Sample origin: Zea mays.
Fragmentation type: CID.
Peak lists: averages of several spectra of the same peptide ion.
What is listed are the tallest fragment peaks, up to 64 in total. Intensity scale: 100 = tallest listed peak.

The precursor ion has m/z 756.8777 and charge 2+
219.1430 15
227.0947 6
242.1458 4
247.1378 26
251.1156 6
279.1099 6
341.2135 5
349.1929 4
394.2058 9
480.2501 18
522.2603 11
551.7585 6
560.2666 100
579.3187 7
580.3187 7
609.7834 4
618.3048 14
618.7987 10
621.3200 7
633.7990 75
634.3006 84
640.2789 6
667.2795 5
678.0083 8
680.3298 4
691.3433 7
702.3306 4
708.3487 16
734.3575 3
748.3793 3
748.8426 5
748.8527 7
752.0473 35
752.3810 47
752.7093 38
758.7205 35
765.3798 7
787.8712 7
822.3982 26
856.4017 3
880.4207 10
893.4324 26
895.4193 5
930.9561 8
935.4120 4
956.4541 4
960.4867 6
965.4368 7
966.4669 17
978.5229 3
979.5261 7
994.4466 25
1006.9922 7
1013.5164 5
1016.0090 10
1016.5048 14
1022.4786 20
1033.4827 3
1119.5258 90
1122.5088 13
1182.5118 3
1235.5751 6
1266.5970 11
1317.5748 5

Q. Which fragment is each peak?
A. 480.2501 y4; 579.3187 y5; 708.3487 y6; 822.3982 y7; 893.4324 y8; 1022.4786 y9; 1119.5258 y10; 560.2666 y10 2+; 1266.5970 y11; 633.7990 y11 2+; 247.1378 b2; 394.2058 b3; 691.3433 b6; 1033.4827 b9; 551.7585 y10-NH3 2+; 219.1430 a2; 227.0947 int(PE); 640.2789 int(PEANEV); 634.3006 y11 2+ 13C

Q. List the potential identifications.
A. VFFPEANEVSFAR (confidence 99%)

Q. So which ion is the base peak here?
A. The ion at m/z 560.2666 is y10 2+, corresponding to the last 10 residues (PEANEVSFAR), charge 2+.